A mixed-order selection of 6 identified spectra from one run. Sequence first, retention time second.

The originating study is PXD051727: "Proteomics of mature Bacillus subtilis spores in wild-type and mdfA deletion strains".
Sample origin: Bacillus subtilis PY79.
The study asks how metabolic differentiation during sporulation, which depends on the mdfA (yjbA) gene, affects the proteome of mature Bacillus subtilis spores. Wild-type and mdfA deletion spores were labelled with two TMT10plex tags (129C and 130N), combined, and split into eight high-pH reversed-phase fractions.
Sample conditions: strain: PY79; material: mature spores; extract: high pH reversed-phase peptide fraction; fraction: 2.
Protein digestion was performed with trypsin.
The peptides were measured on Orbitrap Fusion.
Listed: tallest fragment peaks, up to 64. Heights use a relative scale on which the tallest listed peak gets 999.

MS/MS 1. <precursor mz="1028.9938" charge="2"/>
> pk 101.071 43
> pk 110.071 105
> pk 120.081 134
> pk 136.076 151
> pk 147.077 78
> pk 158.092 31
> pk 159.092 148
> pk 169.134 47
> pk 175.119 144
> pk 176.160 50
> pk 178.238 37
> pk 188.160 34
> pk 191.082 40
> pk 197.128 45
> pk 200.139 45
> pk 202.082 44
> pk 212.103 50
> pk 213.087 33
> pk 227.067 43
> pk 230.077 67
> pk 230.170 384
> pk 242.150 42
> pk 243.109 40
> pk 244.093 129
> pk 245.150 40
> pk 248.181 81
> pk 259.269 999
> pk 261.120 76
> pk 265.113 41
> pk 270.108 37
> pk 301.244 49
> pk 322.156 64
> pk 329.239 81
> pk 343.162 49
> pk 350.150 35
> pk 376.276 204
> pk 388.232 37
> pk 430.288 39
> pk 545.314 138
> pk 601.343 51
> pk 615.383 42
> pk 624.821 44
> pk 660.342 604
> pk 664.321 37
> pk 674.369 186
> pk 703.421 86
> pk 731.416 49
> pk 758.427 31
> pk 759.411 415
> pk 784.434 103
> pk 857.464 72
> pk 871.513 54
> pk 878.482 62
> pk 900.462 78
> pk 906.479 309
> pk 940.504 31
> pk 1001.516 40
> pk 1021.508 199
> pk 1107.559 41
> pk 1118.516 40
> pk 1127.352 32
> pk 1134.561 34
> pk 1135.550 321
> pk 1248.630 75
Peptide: [+229.1629]-VTN[+0.9840]DVFN[+0.9840]NIQYWANQ
Probability: 98%
Fragment matches: 101.071 imm(Q), 120.081 imm(F), 136.076 imm(Y), 147.077 y1, 159.092 imm(W), 202.082 int. N[+0.9840]N-28, 230.077 int. N[+0.9840]N, 230.170 tag ion, 242.150 int. IQ, 243.109 y2-18, 244.093 y2-17, 261.120 y2, 301.244 a1, 322.156 int. YW-28, 329.239 b1, 343.162 int. N[+0.9840]NI, 350.150 int. YW, 430.288 b2, 545.314 b3, 660.342 b4, 731.416 a5, 759.411 b5, 878.482 a6, 906.479 b6, 1021.508 b7, 1107.559 a8, 1118.516 b8-17, 1135.550 b8, 1248.630 b9
RT: 87.6 min

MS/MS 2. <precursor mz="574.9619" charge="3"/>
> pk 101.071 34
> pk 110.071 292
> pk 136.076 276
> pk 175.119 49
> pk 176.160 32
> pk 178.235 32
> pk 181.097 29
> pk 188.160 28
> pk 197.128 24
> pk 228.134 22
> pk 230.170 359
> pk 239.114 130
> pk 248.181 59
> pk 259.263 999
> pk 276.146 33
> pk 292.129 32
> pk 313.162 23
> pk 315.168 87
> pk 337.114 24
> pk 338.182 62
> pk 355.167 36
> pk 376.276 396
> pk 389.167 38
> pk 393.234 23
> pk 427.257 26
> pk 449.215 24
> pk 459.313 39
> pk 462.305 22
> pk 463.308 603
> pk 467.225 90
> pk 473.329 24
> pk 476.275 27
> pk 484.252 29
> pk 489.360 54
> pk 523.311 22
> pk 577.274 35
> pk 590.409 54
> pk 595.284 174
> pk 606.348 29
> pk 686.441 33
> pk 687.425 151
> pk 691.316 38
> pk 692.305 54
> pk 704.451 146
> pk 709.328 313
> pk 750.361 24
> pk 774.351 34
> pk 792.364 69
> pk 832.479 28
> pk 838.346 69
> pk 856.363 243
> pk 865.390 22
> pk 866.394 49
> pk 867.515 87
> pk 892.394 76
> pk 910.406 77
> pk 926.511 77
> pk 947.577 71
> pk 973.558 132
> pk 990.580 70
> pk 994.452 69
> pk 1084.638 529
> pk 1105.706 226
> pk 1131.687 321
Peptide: HTVEQNM[+15.9949]YQLSK[+229.1629]
Probability: 99%
Fragment matches: 101.071 imm(Q), 110.071 imm(H), 136.076 imm(Y), 230.170 tag ion, 239.114 b2, 292.129 int. YQ, 338.182 b3, 355.167 b6(2+), 376.276 y1, 449.215 b4-18, 463.308 y2, 467.225 b4, 577.274 b5-18, 595.284 b5, 686.441 y4-18, 687.425 y4-17, 691.316 b6-18, 692.305 b6-17, 704.451 y4, 709.328 b6, 792.364 b7-64, 838.346 b7-18, 856.363 b7, 867.515 y5
RT: 29.1 min

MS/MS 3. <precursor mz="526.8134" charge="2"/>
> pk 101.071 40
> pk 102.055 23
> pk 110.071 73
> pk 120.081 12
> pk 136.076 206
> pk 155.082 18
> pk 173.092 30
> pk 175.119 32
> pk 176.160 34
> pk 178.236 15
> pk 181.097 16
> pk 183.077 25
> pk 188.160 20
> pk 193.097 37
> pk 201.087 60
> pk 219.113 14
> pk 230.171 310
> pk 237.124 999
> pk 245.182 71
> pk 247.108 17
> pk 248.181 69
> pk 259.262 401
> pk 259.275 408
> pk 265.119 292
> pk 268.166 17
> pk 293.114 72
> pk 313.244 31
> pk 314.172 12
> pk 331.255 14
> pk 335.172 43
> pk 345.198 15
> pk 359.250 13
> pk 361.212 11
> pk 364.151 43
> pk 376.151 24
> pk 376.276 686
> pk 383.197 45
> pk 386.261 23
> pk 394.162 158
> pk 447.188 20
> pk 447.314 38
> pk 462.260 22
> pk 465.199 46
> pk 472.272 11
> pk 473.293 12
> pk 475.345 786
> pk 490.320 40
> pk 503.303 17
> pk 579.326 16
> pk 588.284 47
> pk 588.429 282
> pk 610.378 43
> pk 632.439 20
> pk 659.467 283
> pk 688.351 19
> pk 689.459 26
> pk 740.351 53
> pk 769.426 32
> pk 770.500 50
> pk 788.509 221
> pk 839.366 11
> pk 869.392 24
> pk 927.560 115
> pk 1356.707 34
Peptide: TYEAIVK[+229.1629]
Probability: 99%
Fragment matches: 102.055 imm(E), 136.076 imm(Y), 173.092 int. EA-28, 183.077 int. EA-18, 201.087 int. EA, 230.171 tag ion, 237.124 a2, 247.108 b2-18, 265.119 b2, 293.114 int. YE, 314.172 int. EAI, 359.250 y1-17, 364.151 int. YEA, 376.151 b3-18, 376.276 y1, 394.162 b3, 447.188 b4-18, 465.199 b4, 475.345 y2, 588.429 y3, 659.467 y4, 770.500 y5-18, 788.509 y5
RT: 35.7 min

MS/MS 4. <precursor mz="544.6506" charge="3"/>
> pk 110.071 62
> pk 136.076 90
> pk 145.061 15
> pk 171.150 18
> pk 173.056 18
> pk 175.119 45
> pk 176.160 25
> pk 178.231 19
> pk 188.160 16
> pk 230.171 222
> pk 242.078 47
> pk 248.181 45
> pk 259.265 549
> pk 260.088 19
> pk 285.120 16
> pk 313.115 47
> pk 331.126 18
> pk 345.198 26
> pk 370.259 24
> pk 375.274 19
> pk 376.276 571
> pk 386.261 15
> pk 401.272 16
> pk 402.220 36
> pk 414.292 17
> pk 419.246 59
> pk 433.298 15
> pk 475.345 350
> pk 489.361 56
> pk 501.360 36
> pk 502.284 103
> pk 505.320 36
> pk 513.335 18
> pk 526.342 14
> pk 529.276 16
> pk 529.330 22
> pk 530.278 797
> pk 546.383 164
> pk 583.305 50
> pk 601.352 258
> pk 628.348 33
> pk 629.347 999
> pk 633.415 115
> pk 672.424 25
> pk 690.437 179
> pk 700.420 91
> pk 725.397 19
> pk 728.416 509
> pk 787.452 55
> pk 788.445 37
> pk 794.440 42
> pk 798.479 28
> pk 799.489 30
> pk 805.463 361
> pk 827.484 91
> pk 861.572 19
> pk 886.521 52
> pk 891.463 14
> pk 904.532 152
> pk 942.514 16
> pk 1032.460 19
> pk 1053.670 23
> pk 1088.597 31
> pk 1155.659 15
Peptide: [+229.1629]-DGQVVVN[+0.9840]GSAVK[+229.1629]
Probability: 99%
Fragment matches: 145.061 int. GS, 173.056 int. N[+0.9840]G, 230.171 tag ion, 242.078 int. N[+0.9840]GS-18, 260.088 int. N[+0.9840]GS, 331.126 int. N[+0.9840]GSA, 345.198 b1, 376.276 y1, 402.220 b2, 475.345 y2, 502.284 a3, 530.278 b3, 546.383 y3, 601.352 a4, 629.347 b4, 633.415 y4, 672.424 y5-18, 690.437 y5, 700.420 a5, 728.416 b5, 787.452 y6-18, 799.489 a6, 805.463 y6, 827.484 b6, 886.521 y7-18, 904.532 y7, 942.514 b7
RT: 41.5 min

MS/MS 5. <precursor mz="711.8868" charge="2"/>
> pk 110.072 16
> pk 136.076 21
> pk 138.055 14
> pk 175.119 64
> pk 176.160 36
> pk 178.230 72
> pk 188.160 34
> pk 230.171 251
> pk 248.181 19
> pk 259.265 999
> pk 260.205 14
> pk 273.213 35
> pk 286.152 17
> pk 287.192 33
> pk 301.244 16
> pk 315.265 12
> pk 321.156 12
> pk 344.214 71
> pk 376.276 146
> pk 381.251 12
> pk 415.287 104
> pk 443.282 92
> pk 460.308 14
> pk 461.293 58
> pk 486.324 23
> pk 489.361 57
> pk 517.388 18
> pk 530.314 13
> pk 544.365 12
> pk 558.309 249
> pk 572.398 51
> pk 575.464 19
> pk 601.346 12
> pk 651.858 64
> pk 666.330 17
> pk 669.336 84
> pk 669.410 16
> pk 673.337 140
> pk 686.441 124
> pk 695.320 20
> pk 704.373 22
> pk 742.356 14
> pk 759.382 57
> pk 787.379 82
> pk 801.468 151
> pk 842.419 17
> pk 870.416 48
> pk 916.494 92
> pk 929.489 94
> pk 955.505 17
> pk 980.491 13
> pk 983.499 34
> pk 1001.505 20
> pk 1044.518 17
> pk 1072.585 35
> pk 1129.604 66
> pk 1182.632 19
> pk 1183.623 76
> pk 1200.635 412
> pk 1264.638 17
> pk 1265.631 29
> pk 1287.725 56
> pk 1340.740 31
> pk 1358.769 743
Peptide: [+229.1629]-GGVN[+0.9840]DNM[+15.9949]IK[+229.1629]
Probability: 99%
Fragment matches: 230.171 tag ion, 287.192 b1, 344.214 b2, 376.276 y1, 415.287 a3, 443.282 b3, 489.361 y2, 530.314 a4, 558.309 b4, 572.398 y3-64, 673.337 b5, 686.441 y4-64, 759.382 a6, 787.379 b6, 801.468 y5-64, 870.416 b7-64, 916.494 y6-64, 980.491 y6, 983.499 b8-64, 1072.585 y8-64
RT: 32.4 min

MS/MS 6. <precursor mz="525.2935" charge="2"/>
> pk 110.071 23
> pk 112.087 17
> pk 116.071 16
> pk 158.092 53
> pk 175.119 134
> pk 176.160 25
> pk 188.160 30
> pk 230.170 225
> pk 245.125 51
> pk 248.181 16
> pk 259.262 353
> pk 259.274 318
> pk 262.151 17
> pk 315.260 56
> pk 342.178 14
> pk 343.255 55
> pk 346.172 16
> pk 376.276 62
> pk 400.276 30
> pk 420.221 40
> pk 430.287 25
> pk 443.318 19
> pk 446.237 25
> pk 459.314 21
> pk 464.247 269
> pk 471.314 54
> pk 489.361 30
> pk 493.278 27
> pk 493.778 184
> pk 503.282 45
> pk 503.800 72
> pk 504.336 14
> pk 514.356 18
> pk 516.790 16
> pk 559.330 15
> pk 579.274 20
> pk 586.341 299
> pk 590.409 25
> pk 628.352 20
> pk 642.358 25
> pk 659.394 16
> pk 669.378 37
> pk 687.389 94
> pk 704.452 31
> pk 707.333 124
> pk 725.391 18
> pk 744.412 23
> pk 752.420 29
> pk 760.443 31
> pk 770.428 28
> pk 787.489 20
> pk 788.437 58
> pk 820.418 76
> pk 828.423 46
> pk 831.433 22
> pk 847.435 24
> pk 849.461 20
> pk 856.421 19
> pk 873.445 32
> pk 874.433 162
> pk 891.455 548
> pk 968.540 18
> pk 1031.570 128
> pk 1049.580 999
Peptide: [+229.1629]-LGADTTSR
Probability: 99%
Fragment matches: 112.087 imm(R-17), 158.092 y1-17, 175.119 y1, 230.170 tag ion, 245.125 y2-17, 262.151 y2, 315.260 a1, 343.255 b1, 346.172 y3-17, 400.276 b2, 443.318 a3, 446.237 y4-18, 464.247 y4, 471.314 b3, 579.274 y5, 586.341 b4, 659.394 a5, 669.378 b5-18, 687.389 b5, 707.333 y7, 760.443 a6, 770.428 b6-18, 788.437 b6, 1049.580 p
RT: 19.1 min